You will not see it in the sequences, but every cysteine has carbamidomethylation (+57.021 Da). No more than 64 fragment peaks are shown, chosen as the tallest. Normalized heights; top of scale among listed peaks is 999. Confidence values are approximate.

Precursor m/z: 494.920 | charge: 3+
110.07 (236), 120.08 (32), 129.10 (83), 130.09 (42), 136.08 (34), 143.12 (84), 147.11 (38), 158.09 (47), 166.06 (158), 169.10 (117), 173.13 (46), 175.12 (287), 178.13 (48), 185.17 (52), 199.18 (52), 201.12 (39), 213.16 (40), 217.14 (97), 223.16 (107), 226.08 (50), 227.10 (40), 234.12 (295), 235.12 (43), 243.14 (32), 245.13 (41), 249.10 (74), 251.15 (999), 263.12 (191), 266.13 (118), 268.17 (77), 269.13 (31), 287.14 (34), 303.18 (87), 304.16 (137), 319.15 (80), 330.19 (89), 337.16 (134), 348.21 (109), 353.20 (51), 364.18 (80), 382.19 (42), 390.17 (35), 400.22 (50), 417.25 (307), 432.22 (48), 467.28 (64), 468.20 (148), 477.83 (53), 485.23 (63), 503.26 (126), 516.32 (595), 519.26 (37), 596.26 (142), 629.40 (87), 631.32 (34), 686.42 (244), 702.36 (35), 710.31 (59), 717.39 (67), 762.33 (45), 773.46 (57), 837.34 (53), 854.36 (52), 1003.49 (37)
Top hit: HQAMQNSGIVLER
Probability correct: 90%
Formula: C61H103N21O20S
Matched intensity: 45%
Bonds covered: 11 of 12
Protein's organism: Homo sapiens
Observed mass: 1481.738 Da
Residues the ladder does not order: H1-Q2
Peak identities:
* 516.32 = y4
* 417.25 = y3
* 175.12 = y1
* 686.42 = y6
* 110.07 = imm(H)
* 468.20 = b4
* 596.26 = b5
* 304.16 = y2
* 337.16 = b3
* 266.13 = b2
* 629.40 = y5
* 319.15 = b3-H2O
* 249.10 = b2-NH3
* 710.31 = b6
* 773.46 = y7
* 837.34 = b8-NH3
* 854.36 = b8
* 185.17 = internal IV-CO
* 400.22 = y3-NH3
* 158.09 = y1-NH3
* 213.16 = internal IV
* 390.17 = b7-H2O^2+
* 287.14 = y2-NH3
* 243.14 = internal LE
Another precursor seems to contribute: VTAAHTAEAQAEAGR/3 at m/z 494.92, with b2 201.12, y3 303.18, y4 432.22, y5 503.26, y6 631.32, y7 702.36, y10 1003.49

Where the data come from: The origin of the sample is Homo sapiens. The technique used to fragment the peptides was HCD.